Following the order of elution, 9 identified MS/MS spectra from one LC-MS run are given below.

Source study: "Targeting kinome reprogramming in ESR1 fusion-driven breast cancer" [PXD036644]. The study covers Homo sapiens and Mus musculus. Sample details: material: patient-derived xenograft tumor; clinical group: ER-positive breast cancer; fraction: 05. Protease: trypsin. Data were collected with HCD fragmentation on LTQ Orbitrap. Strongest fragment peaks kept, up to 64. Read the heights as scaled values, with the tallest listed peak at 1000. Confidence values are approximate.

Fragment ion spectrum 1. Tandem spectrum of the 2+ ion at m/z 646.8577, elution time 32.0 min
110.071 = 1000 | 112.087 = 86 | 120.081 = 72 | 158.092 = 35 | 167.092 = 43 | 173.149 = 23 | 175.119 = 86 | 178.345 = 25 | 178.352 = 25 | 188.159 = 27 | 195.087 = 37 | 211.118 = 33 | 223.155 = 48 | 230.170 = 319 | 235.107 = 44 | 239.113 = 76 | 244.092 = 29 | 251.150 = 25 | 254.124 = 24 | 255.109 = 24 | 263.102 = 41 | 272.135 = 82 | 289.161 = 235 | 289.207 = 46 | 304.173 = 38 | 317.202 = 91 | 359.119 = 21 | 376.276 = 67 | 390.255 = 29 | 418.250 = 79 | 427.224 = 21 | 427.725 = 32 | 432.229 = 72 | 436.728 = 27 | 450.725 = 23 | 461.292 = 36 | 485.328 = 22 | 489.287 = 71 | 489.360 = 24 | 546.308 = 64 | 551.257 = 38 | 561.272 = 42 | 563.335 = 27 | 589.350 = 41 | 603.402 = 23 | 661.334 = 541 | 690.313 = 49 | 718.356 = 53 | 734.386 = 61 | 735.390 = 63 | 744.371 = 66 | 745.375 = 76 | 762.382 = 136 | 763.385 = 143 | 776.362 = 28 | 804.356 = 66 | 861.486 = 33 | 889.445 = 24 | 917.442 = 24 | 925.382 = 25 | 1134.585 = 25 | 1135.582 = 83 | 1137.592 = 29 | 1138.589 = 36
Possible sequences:
* (+229.16)-SDEENLK(+229.16) - 0.90
Modifications: a TMT 6/10/11-plex tag on the N-terminus and a TMT 6/10/11-plex tag on K7 | Share of listed intensity explained: 18%
Marked peaks: [(376.276, "y1"), (489.360, "y2"), (603.402, "y3"), (861.486, "y5"), (317.202, "b1"), (432.229, "b2"), (561.272, "b3"), (690.313, "b4"), (804.356, "b5"), (917.442, "b6"), (289.207, "a1"), (776.362, "a5"), (889.445, "a6"), (230.170, "cleaved tag")]

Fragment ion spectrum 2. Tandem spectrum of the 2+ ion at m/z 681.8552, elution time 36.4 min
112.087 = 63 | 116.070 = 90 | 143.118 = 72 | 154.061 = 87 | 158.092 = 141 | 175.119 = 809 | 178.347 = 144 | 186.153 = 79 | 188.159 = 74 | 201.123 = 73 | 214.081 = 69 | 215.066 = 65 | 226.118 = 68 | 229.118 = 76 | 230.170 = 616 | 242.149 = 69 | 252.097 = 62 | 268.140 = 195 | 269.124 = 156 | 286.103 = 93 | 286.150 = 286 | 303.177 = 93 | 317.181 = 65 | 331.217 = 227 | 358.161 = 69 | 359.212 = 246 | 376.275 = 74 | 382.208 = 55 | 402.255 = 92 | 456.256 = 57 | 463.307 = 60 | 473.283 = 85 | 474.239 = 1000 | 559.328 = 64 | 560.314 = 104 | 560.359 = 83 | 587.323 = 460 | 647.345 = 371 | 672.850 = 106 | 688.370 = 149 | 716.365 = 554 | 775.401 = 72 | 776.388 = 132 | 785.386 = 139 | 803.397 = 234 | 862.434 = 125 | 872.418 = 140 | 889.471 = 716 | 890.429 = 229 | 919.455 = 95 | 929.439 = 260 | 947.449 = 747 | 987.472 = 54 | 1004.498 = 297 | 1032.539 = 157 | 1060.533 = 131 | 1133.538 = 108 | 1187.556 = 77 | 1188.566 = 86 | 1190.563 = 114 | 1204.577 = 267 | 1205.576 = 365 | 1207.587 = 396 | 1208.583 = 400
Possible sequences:
* (+229.16)-EDLESSGLQR - 0.99
Modifications: a TMT 6/10/11-plex tag on the N-terminus | Share of listed intensity explained: 73% | Protein match: Jupiter microtubule associated homolog 1 (JPT1, Q9UK76)
Marked peaks: [(175.119, "y1"), (303.177, "y2"), (473.283, "y4"), (560.314, "y5"), (647.345, "y6"), (776.388, "y7"), (889.471, "y8"), (1004.498, "y9"), (359.212, "b1"), (474.239, "b2"), (587.323, "b3"), (716.365, "b4"), (803.397, "b5"), (890.429, "b6"), (947.449, "b7"), (1060.533, "b8"), (158.092, "y1-17"), (286.150, "y2-17"), (456.256, "y4-17"), (987.472, "y9-17"), (785.386, "b5-18"), (872.418, "b6-18"), (929.439, "b7-18"), (331.217, "a1"), (559.328, "a3"), (688.370, "a4"), (775.401, "a5"), (862.434, "a6"), (919.455, "a7"), (1032.539, "a8"), (672.850, "p-18(2+)"), (201.123, "DL-28 internal"), (229.118, "DL internal"), (242.149, "LQ internal"), (358.161, "DLE internal"), (112.087, "immonium R-17"), (230.170, "cleaved tag")]

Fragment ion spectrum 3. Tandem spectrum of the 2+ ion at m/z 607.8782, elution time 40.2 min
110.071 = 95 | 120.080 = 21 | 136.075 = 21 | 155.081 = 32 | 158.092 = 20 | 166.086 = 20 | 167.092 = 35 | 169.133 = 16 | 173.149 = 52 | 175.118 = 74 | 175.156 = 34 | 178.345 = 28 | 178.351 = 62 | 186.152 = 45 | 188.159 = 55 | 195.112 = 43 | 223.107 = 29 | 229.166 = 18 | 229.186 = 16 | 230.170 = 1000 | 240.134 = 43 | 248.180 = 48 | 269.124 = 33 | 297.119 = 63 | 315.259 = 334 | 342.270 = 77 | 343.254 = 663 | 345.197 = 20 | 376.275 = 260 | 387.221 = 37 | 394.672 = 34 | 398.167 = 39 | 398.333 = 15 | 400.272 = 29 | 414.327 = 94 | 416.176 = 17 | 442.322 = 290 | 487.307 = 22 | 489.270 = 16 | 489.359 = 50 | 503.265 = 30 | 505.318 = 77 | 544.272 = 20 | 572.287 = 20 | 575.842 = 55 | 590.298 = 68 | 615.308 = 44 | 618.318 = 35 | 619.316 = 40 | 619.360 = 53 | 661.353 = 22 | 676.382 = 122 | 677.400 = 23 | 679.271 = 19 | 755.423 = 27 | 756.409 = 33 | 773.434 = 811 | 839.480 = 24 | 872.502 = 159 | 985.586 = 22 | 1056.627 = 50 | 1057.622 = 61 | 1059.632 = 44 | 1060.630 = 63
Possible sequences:
* (+229.16)-IVPGNEK(+229.16) - 0.99
Modifications: a TMT 6/10/11-plex tag on the N-terminus and a TMT 6/10/11-plex tag on K7 | Share of listed intensity explained: 71% | Protein match: Deoxynucleotidyltransferase terminal-interacting protein 2 (DNTTIP2, Q5QJE6)
Marked peaks: [(376.275, "y1"), (505.318, "y2"), (619.360, "y3"), (676.382, "y4"), (773.434, "y5"), (387.221, "y5(2+)"), (872.502, "y6"), (343.254, "b1"), (442.322, "b2"), (839.480, "b6"), (487.307, "y2-18"), (755.423, "y5-18"), (756.409, "y5-17"), (315.259, "a1"), (414.327, "a2"), (155.081, "PG internal"), (269.124, "PGN internal"), (398.167, "PGNE internal"), (230.170, "cleaved tag")]

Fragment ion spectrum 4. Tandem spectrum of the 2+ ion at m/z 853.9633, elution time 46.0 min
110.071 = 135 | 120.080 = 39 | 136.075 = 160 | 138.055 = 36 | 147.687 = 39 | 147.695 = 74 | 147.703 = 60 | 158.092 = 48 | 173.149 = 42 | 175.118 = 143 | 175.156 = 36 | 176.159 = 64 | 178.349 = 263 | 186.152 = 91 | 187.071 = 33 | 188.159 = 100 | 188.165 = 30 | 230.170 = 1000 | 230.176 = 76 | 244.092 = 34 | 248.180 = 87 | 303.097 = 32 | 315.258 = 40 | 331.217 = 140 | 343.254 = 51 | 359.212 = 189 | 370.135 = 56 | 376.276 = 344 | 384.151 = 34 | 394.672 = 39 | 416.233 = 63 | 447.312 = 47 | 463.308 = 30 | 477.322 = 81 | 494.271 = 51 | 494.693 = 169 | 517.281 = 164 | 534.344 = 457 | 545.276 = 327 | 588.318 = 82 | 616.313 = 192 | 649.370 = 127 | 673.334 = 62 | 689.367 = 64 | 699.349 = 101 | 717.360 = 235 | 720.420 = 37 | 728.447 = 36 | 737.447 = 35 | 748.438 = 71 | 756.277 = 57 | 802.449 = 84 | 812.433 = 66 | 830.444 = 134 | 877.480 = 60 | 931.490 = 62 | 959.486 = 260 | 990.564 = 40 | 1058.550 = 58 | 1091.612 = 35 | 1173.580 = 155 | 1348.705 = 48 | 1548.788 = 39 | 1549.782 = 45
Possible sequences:
* (+229.16)-EGEATLEVDGTK(+229.16) - 0.99
Modifications: a TMT 6/10/11-plex tag on the N-terminus and a TMT 6/10/11-plex tag on K12 | Share of listed intensity explained: 66% | Protein match: Growth arrest-specific protein 6 (Gas6, Q61592)
Marked peaks: [(376.276, "y1"), (477.322, "y2"), (534.344, "y3"), (649.370, "y4"), (748.438, "y5"), (877.480, "y6"), (990.564, "y7"), (1091.612, "y8"), (1348.705, "y11"), (359.212, "b1"), (416.233, "b2"), (545.276, "b3"), (616.313, "b4"), (717.360, "b5"), (830.444, "b6"), (959.486, "b7"), (1058.550, "b8"), (1173.580, "b9"), (699.349, "b5-18"), (812.433, "b6-18"), (331.217, "a1"), (517.281, "a3"), (588.318, "a4"), (689.367, "a5"), (802.449, "a6"), (931.490, "a7"), (187.071, "GE internal"), (230.170, "cleaved tag")]

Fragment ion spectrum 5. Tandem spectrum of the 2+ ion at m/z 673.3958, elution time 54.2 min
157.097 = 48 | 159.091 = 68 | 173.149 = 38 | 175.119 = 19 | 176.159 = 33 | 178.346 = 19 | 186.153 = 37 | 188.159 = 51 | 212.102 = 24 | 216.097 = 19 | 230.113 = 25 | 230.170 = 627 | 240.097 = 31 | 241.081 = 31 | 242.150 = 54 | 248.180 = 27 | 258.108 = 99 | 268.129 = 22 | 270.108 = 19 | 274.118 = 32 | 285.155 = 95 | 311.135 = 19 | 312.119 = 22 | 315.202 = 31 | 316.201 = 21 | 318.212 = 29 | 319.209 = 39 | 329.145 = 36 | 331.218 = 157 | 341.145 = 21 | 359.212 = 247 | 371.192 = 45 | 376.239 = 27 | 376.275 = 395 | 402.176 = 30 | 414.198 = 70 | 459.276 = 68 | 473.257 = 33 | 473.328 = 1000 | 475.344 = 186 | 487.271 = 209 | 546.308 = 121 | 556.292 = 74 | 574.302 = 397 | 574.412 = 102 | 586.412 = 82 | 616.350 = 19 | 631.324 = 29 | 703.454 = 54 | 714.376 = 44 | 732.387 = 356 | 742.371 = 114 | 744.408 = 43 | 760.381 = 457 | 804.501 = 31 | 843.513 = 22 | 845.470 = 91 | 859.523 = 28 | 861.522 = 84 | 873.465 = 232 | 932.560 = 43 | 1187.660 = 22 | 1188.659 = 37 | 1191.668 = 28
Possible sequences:
* (+229.16)-EQSWIPK(+229.16) - 0.99
Modifications: a TMT 6/10/11-plex tag on the N-terminus and a TMT 6/10/11-plex tag on K7 | Share of listed intensity explained: 73%
Marked peaks: [(376.275, "y1"), (473.328, "y2"), (586.412, "y3"), (859.523, "y5"), (359.212, "b1"), (487.271, "b2"), (574.302, "b3"), (760.381, "b4"), (873.465, "b5"), (556.292, "b3-18"), (742.371, "b4-18"), (331.218, "a1"), (459.276, "a2"), (546.308, "a3"), (732.387, "a4"), (845.470, "a5"), (216.097, "QS internal"), (274.118, "SW internal"), (402.176, "QSW internal"), (159.091, "immonium W"), (230.170, "cleaved tag")]

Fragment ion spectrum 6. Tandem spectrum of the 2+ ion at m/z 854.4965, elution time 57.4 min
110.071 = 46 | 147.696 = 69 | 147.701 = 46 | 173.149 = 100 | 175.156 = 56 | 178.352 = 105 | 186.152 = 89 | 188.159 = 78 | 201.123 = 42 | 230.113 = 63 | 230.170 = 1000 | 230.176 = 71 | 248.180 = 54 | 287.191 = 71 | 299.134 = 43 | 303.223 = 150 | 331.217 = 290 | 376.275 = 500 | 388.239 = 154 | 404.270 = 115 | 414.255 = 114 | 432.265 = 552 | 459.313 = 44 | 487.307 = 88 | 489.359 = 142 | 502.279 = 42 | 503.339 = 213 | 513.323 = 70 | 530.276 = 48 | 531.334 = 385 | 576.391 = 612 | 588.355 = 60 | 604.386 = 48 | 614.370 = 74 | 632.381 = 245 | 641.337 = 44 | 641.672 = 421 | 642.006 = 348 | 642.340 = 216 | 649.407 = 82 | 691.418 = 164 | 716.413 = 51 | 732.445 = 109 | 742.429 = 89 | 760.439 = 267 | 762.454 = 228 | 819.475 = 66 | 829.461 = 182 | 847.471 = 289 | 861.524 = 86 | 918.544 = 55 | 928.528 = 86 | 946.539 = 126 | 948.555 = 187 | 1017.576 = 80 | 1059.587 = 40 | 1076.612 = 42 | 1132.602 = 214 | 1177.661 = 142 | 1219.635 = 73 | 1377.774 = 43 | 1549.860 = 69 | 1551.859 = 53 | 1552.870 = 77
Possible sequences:
* (+229.16)-TTVTQSVADSLK(+229.16) - 0.99
Modifications: a TMT 6/10/11-plex tag on the N-terminus and a TMT 6/10/11-plex tag on K12 | Share of listed intensity explained: 73% | Protein match: UMP-CMP kinase 2, mitochondrial (CMPK2, Q5EBM0)
Marked peaks: [(376.275, "y1"), (489.359, "y2"), (576.391, "y3"), (691.418, "y4"), (762.454, "y5"), (861.524, "y6"), (948.555, "y7"), (1076.612, "y8"), (1177.661, "y9"), (1377.774, "y11"), (331.217, "b1"), (432.265, "b2"), (531.334, "b3"), (632.381, "b4"), (760.439, "b5"), (847.471, "b6"), (946.539, "b7"), (1017.576, "b8"), (1132.602, "b9"), (1219.635, "b10"), (1059.587, "y8-17"), (414.255, "b2-18"), (513.323, "b3-18"), (614.370, "b4-18"), (742.429, "b5-18"), (829.461, "b6-18"), (928.528, "b7-18"), (303.223, "a1"), (404.270, "a2"), (503.339, "a3"), (604.386, "a4"), (732.445, "a5"), (819.475, "a6"), (918.544, "a7"), (201.123, "TV internal"), (230.113, "TQ internal"), (230.170, "cleaved tag")]

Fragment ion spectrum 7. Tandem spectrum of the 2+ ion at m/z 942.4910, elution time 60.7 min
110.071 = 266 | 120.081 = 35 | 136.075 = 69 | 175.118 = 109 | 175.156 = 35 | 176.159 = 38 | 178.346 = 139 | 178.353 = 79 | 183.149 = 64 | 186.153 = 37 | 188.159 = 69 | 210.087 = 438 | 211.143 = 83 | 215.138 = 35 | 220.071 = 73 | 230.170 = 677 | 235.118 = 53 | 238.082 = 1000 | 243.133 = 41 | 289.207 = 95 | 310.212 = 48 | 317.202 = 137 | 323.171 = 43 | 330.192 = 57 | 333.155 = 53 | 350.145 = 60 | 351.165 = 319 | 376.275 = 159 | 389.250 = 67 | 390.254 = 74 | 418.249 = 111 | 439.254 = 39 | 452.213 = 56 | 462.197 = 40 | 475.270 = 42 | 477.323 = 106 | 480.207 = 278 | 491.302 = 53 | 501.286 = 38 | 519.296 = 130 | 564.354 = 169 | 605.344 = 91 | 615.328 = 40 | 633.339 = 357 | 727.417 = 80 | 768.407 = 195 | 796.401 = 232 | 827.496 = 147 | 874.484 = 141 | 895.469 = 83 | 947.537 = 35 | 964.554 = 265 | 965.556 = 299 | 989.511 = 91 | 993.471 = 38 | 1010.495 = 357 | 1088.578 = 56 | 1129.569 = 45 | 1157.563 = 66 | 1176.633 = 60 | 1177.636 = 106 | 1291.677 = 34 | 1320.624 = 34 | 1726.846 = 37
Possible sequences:
* (+229.16)-STTNYVDFYSTK(+229.16) - 0.99
Modifications: a TMT 6/10/11-plex tag on the N-terminus and a TMT 6/10/11-plex tag on K12 | Share of listed intensity explained: 48%
Marked peaks: [(376.275, "y1"), (477.323, "y2"), (564.354, "y3"), (727.417, "y4"), (874.484, "y5"), (989.511, "y6"), (1088.578, "y7"), (317.202, "b1"), (418.249, "b2"), (519.296, "b3"), (633.339, "b4"), (796.401, "b5"), (895.469, "b6"), (1010.495, "b7"), (1157.563, "b8"), (1320.624, "b9"), (501.286, "b3-18"), (615.328, "b4-18"), (993.471, "b7-17"), (289.207, "a1"), (390.254, "a2"), (491.302, "a3"), (605.344, "a4"), (768.407, "a5"), (1129.569, "a8"), (480.207, "TTNY internal"), (120.081, "immonium F"), (136.075, "immonium Y"), (230.170, "cleaved tag")]

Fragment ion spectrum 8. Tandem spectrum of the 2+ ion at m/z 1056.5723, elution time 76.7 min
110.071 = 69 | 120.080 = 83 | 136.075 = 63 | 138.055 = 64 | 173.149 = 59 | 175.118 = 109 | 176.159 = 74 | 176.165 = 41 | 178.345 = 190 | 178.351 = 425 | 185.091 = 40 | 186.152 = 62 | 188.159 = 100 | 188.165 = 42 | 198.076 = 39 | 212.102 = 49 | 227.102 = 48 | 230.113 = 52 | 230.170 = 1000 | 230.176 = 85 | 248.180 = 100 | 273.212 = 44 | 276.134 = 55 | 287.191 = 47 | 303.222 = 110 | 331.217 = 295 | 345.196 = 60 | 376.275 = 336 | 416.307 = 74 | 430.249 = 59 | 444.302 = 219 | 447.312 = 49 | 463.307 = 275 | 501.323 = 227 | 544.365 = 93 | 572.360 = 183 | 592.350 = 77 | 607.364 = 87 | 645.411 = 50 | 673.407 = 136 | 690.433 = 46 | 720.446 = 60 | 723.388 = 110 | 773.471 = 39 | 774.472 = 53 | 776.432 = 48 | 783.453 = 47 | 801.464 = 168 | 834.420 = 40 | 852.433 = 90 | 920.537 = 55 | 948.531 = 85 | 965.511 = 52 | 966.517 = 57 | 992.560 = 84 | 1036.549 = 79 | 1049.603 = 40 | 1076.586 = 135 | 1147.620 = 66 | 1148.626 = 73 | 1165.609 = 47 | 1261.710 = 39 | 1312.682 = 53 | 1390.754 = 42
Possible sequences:
* (+229.16)-TLGATQFQALEMESK(+229.16) - 0.99
Modifications: a TMT 6/10/11-plex tag on the N-terminus and a TMT 6/10/11-plex tag on K15 | Share of listed intensity explained: 64% | Protein match: Polyprenal reductase (Srd5a3, Q9WUP4)
Marked peaks: [(376.275, "y1"), (463.307, "y2"), (592.350, "y3"), (723.388, "y4"), (852.433, "y5"), (965.511, "y6"), (1036.549, "y7"), (331.217, "b1"), (444.302, "b2"), (501.323, "b3"), (572.360, "b4"), (673.407, "b5"), (801.464, "b6"), (948.531, "b7"), (1076.586, "b8"), (1147.620, "b9"), (834.420, "y5-18"), (783.453, "b6-18"), (303.222, "a1"), (416.307, "a2"), (544.365, "a4"), (645.411, "a5"), (773.471, "a6"), (920.537, "a7"), (212.102, "TQ-18 internal"), (230.113, "TQ internal"), (276.134, "QF internal"), (120.080, "immonium F"), (230.170, "cleaved tag"), (966.517, "y6 iso1"), (1148.626, "b9 iso1")]
Looks chimeric with: (+229.16)-TIYISGQIGM(+15.99)DPSSGQLVSGGVAEEAK(+229.16), charge 3, m/z 1056.89; its peaks: y2 447.312, b3 607.364, b4 720.446, y5 776.432, b7 992.560

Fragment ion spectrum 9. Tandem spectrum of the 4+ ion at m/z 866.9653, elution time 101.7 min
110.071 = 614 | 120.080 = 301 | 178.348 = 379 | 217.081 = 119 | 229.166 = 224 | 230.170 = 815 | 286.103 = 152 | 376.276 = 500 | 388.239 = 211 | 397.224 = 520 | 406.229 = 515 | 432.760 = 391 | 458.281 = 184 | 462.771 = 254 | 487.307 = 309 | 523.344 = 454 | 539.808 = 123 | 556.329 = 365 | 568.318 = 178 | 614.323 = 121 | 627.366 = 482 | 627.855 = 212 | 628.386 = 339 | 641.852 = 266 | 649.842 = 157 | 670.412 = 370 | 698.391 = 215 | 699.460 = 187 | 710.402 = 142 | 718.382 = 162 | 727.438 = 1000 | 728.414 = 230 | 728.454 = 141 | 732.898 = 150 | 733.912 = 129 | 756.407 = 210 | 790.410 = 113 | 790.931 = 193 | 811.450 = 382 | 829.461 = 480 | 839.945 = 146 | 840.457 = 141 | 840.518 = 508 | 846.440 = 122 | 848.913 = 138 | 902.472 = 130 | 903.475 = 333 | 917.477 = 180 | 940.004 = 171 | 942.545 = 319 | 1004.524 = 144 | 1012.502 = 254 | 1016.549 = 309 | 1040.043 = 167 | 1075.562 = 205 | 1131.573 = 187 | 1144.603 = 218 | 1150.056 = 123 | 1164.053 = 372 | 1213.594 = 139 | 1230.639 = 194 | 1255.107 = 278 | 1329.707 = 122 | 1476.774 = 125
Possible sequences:
* (+229.16)-IDLGVHVDGFIANVAHTFVVDVAQGTQVTGR - 0.99
Modifications: a TMT 6/10/11-plex tag on the N-terminus | Share of listed intensity explained: 30% | Protein match: Proliferation-associated protein 2G4 (PA2G4, Q9UQ80)
Marked peaks: [(718.382, "y7"), (846.440, "y8"), (917.477, "y9"), (1016.549, "y10"), (1131.573, "y11"), (1230.639, "y12"), (1329.707, "y13"), (1476.774, "y14"), (458.281, "b2"), (628.386, "b4"), (432.760, "b6(2+)"), (539.808, "b8(2+)"), (568.318, "b9(2+)"), (641.852, "b10(2+)"), (698.391, "b11(2+)"), (733.912, "b12(2+)"), (790.931, "b13(2+)"), (110.071, "immonium H"), (120.080, "immonium F"), (230.170, "cleaved tag")]